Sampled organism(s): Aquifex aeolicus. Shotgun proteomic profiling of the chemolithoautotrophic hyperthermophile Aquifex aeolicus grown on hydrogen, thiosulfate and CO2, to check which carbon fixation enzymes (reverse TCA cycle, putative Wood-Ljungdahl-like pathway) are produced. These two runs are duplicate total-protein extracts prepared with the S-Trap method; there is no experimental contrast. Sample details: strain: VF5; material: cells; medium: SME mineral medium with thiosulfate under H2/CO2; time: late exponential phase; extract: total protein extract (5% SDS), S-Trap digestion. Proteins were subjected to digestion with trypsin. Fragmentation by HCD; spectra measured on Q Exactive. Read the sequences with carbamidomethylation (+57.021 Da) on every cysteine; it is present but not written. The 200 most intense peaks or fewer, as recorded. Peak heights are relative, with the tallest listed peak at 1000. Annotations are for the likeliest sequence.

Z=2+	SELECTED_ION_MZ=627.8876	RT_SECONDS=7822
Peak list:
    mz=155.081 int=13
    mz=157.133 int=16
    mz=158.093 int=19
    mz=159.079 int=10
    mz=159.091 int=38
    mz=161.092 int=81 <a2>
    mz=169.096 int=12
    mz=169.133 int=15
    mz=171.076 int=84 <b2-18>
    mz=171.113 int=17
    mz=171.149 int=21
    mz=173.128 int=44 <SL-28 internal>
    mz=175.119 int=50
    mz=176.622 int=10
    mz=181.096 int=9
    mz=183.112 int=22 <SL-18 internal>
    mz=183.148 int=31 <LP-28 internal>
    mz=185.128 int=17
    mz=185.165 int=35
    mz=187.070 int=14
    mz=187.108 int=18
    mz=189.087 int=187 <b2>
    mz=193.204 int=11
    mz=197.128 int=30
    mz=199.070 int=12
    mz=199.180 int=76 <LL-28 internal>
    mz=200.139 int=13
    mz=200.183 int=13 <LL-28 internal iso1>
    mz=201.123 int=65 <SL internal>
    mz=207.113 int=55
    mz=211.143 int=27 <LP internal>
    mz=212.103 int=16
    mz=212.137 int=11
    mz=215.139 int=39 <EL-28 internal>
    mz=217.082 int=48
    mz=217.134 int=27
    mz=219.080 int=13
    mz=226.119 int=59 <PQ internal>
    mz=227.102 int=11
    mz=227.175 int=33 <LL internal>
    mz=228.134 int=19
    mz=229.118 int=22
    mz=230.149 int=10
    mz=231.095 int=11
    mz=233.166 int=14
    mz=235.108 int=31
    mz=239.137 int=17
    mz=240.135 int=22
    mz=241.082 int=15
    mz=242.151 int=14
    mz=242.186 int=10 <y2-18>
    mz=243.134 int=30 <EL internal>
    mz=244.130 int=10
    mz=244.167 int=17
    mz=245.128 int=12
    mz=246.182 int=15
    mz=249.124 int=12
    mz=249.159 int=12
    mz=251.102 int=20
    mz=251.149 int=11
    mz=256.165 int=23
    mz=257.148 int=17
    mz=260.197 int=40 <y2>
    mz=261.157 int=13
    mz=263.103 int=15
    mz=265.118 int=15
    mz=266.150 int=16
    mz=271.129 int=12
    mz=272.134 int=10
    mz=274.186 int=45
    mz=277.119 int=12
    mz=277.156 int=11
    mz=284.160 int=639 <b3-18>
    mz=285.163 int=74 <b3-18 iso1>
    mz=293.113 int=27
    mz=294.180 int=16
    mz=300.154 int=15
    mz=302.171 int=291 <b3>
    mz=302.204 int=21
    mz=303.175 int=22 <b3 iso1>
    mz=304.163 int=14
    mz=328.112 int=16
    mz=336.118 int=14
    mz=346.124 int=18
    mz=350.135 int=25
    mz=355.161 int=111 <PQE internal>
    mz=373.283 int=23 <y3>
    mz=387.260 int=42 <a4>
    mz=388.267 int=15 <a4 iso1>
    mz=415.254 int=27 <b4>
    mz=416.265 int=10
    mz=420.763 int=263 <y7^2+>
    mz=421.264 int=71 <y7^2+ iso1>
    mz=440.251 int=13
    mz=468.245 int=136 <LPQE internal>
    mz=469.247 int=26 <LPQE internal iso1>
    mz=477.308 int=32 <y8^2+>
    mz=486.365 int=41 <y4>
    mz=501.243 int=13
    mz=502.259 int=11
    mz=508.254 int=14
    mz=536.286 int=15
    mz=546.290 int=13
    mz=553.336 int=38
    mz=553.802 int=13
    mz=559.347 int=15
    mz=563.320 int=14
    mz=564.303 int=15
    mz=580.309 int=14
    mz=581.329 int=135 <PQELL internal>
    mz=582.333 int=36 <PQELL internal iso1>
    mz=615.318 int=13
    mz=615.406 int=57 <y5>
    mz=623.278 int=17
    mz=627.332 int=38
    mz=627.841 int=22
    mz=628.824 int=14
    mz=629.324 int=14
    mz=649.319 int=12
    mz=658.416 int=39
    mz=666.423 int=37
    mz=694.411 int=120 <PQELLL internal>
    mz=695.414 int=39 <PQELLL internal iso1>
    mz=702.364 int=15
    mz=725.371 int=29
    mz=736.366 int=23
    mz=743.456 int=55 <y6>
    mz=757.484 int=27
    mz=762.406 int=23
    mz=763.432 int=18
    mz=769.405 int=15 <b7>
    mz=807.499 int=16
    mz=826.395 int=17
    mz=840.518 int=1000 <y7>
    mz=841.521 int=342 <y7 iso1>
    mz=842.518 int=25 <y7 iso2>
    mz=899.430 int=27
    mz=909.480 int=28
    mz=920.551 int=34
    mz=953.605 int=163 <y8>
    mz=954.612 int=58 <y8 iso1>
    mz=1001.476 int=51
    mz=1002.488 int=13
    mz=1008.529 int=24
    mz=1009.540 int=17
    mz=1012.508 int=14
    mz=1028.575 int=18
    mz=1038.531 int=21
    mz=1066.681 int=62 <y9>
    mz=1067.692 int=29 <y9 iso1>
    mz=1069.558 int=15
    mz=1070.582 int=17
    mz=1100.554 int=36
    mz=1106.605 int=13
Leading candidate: TSLLPQELLLK
Reliability: very high
Other candidates: none close
Mods: none; Formula: C58H103N13O17; Calculated mass: 1253.7595 Da; Explained intensity: 70%; Cleavages seen: 8 of 10; Source protein: 2-amino-4-hydroxy-6-hydroxymethyldihydropteridine pyrophosphokinase (folK, O66550); Location: 61-71; Protein's organism: Aquifex aeolicus; Residues the ladder does not order: T1-S2, L10-K11